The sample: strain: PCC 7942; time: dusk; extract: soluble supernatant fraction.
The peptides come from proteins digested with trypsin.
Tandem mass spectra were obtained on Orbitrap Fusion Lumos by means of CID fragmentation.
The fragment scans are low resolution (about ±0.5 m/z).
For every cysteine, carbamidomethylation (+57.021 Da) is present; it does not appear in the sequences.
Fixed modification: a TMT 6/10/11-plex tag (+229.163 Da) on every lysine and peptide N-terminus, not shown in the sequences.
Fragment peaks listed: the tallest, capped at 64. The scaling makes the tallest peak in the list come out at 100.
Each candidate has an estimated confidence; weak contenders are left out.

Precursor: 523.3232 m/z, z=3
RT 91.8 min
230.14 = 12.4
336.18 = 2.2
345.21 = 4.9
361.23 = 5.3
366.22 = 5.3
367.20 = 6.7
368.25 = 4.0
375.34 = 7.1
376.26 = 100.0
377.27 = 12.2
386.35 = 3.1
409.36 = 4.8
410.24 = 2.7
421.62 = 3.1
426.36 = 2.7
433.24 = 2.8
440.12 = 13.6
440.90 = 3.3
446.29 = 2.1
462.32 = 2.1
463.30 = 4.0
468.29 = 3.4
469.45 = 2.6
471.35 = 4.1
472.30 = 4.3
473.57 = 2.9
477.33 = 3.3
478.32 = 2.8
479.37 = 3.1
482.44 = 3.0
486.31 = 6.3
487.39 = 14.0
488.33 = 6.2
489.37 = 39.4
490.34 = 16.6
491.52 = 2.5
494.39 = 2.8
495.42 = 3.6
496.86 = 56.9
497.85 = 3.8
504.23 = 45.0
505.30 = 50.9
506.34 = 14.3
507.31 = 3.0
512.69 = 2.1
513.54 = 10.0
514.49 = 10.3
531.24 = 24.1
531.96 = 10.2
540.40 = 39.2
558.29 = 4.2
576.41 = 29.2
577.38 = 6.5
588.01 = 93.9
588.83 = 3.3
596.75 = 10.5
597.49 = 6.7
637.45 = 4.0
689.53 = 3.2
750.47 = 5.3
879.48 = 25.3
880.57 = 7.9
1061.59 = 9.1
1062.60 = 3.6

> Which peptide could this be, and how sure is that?
MYILEISLK
Chance of being right: 0.99

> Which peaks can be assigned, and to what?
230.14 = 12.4 unassigned
336.18 = 2.2 unassigned
345.21 = 4.9 y4^2
361.23 = 5.3 b1
366.22 = 5.3 unassigned
367.20 = 6.7 unassigned
368.25 = 4.0 unassigned
375.34 = 7.1 unassigned
376.26 = 100.0 y1
377.27 = 12.2 y1 M+1
386.35 = 3.1 unassigned
409.36 = 4.8 unassigned
410.24 = 2.7 unassigned
421.62 = 3.1 unassigned
426.36 = 2.7 unassigned
433.24 = 2.8 unassigned
440.12 = 13.6 b5^2
440.90 = 3.3 unassigned
446.29 = 2.1 unassigned
462.32 = 2.1 unassigned
463.30 = 4.0 unassigned
468.29 = 3.4 unassigned
469.45 = 2.6 unassigned
471.35 = 4.1 y2-H2O
472.30 = 4.3 y2-NH3
473.57 = 2.9 unassigned
477.33 = 3.3 unassigned
478.32 = 2.8 unassigned
479.37 = 3.1 unassigned
482.44 = 3.0 unassigned
486.31 = 6.3 unassigned
487.39 = 14.0 unassigned
488.33 = 6.2 unassigned
489.37 = 39.4 y2
490.34 = 16.6 y2 M+1
491.52 = 2.5 unassigned
494.39 = 2.8 unassigned
495.42 = 3.6 unassigned
496.86 = 56.9 b6^2
497.85 = 3.8 unassigned
504.23 = 45.0 unassigned
505.30 = 50.9 unassigned
506.34 = 14.3 unassigned
507.31 = 3.0 unassigned
512.69 = 2.1 unassigned
513.54 = 10.0 unassigned
514.49 = 10.3 unassigned
531.24 = 24.1 b7-H2O^2
531.96 = 10.2 unassigned
540.40 = 39.2 b7^2
558.29 = 4.2 unassigned
576.41 = 29.2 y3
577.38 = 6.5 y3 M+1
588.01 = 93.9 b8-H2O^2
588.83 = 3.3 unassigned
596.75 = 10.5 b8^2
597.49 = 6.7 unassigned
637.45 = 4.0 b3
689.53 = 3.2 y4
750.47 = 5.3 b4
879.48 = 25.3 b5
880.57 = 7.9 b5 M+1
1061.59 = 9.1 b7-H2O
1062.60 = 3.6 b7-H2O M+1

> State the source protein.
UPF0367 protein Synpcc7942_1638 (Synpcc7942_1638, Q31MQ1), residues 1 to 9; the same sequence is also encoded elsewhere (other genes: 1).